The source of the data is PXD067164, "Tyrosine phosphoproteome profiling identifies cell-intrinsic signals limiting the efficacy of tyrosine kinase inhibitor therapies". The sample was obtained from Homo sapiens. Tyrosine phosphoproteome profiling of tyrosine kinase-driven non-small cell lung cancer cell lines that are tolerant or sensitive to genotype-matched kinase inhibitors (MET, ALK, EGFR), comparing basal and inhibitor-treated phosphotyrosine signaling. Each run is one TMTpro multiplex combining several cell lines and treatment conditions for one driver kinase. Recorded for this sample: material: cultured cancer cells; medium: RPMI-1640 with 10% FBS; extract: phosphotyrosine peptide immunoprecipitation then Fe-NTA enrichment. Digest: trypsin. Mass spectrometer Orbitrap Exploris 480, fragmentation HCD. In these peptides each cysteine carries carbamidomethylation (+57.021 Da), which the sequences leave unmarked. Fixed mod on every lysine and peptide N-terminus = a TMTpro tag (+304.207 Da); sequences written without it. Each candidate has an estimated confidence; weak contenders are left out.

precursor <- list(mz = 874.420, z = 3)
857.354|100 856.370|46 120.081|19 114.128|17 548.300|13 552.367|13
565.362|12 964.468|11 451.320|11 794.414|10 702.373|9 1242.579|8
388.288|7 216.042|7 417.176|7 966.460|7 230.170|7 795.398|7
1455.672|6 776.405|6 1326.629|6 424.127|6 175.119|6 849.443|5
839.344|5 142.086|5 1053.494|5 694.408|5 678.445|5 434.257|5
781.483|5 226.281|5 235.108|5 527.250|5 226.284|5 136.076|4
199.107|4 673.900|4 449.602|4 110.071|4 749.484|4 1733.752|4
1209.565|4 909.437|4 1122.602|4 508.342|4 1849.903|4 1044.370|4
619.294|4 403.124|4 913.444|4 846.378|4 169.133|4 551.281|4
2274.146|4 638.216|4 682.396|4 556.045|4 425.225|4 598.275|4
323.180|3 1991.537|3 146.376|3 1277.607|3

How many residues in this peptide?
18 residues in total.

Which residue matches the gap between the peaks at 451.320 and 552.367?
Between the peaks lies a gap of 101.047, matching threonine (T), for which the residue mass is 101.048.

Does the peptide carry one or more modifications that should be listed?
Yes. Present: phosphorylation on Y16.

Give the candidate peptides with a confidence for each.
ENPGFDFSGAEISGNY[Phospho]TK (high, 99%)

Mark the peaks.
120.081 -> immonium F | 136.076 -> immonium Y | 216.042 -> immonium Y(ph) | 417.176 -> int PGFD | 434.257 -> b1 | 451.320 -> y1 | 527.250 -> y6++ | 548.300 -> b2 | 552.367 -> y2 | 702.373 -> b4 | 795.398 -> y3 | 849.443 -> b5 | 909.437 -> y4 | 964.468 -> b6 | 966.460 -> y5 | 1053.494 -> y6 | 1277.607 -> y8-H2O | 1326.629 -> b10 | 1455.672 -> b11

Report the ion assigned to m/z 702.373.
The ion at m/z 702.373 is b4, corresponding to the first 4 residues (ENPG), charge 1+.